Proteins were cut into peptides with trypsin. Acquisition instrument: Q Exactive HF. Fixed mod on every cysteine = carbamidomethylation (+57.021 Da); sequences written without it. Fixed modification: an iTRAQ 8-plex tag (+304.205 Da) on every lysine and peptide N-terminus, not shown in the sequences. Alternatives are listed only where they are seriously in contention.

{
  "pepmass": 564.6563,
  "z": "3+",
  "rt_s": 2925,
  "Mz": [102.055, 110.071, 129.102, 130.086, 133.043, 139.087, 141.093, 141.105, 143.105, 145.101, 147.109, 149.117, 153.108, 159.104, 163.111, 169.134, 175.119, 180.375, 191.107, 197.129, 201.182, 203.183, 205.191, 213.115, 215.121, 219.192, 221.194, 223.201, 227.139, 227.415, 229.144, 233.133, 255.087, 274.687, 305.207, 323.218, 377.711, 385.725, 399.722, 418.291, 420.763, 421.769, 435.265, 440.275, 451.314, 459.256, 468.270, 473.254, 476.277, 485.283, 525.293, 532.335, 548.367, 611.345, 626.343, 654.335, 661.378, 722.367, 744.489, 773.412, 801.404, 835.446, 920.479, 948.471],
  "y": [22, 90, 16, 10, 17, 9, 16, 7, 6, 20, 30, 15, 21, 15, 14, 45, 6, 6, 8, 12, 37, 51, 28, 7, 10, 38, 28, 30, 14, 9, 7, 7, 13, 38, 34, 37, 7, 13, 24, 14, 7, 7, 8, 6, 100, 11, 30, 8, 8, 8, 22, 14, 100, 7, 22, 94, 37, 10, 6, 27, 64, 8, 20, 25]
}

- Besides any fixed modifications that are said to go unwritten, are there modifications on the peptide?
  No.

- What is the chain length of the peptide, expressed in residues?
  Peptide length = 9 residues.

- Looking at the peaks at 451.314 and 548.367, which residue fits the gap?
  The step is 97.053; proline (P) has residue mass 97.053 and matches it.

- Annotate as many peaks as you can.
  451.314 is y1+ +K, 548.367 is y2+ +P, 274.687 is y2++, 744.489 is y4+ +PV, 468.270 is b1+ +Y, 525.293 is b2+ +G, 654.335 is b3+ +E, 801.404 is b4+ +F, 948.471 is b5+ +F, 440.275 is a1+, 626.343 is a3+, 773.412 is a4+, 920.479 is a5+, 102.055 is Imm-E

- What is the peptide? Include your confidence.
  YGEFFPVPK (prob. 99%)

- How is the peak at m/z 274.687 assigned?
  The signal at m/z 274.687 is annotated y2++: the last 2 residues (PK), charge 2+.

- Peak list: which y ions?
  y1, y2 and y4.

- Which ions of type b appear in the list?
  b1, b2, b3, b4 and b5.